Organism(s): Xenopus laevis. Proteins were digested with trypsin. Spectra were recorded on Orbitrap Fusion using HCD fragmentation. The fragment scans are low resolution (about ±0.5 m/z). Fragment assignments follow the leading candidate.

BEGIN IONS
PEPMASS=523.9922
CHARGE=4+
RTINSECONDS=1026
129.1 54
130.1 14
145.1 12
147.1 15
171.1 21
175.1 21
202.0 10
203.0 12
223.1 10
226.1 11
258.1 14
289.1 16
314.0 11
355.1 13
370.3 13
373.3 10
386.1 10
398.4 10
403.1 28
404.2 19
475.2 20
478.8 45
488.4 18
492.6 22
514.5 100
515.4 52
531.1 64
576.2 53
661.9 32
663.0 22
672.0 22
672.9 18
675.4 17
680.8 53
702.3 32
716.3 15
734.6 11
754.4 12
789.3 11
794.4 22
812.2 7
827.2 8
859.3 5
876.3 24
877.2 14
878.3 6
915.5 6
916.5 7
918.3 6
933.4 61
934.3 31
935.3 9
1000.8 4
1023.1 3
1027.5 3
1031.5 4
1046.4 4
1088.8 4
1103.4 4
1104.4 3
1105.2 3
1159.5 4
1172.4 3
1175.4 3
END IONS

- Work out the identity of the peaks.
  [(175.1, "y1+"), (289.1, "y2+"), (145.1, "y2++"), (403.1, "y3+"), (202.0, "y3++"), (531.1, "y4+"), (661.9, "y5+"), (258.1, "b2+"), (478.8, "b8++"), (680.8, "b12++"), (716.3, "b13++"), (386.1, "y3-NH3+"), (672.0, "b12-H2O++")]

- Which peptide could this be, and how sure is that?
  KEELRGENMASDAMQNNR (almost certain)

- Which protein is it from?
  ELK4, ETS transcription factor S homeolog isoform X1 (elk4.S, A0A8J1MC10), residues 421 to 438 (shared; other genes: 1).

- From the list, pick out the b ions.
  b2, b8, b12 and b13.

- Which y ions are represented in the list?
  y1, y2, y3, y4 and y5.